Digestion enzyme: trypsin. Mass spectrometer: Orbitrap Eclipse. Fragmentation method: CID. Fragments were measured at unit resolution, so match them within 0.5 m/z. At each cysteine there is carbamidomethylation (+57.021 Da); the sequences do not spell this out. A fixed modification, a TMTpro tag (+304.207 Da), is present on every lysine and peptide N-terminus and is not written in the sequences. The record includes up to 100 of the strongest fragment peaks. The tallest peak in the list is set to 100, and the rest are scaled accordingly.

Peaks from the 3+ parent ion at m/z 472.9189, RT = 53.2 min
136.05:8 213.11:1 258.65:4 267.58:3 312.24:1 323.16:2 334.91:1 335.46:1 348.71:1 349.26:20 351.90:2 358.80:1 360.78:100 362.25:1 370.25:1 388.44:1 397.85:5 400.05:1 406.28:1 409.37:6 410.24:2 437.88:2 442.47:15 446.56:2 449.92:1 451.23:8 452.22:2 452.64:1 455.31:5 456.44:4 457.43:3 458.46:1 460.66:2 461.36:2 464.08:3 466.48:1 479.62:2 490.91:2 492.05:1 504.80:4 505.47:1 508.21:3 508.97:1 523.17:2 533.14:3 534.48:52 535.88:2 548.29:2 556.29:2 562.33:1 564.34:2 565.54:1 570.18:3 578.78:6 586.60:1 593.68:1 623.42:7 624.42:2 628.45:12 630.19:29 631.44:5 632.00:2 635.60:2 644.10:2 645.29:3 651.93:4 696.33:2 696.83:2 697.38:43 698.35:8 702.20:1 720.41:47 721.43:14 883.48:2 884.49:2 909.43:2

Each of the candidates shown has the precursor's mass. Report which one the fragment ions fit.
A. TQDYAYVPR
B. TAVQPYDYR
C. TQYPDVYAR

TQYPDVYAR (C). The b and y ion matches total 5 for A, 1 for B and 12 for C.

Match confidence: 0.99
Interpreted peaks: 409.37: y3, 508.21: y4, 623.42: y5, 720.41: y6, 360.78: y6^2+, 442.47: y7^2+, 534.48: b2, 697.38: b3, 349.26: b3^2+, 397.85: b4^2+, 455.31: b5^2+, 504.80: b6^2+, 136.05: Y immonium, 410.24: y3 isotope, 624.42: y5 isotope, 698.35: b3 isotope, 721.43: y6 isotope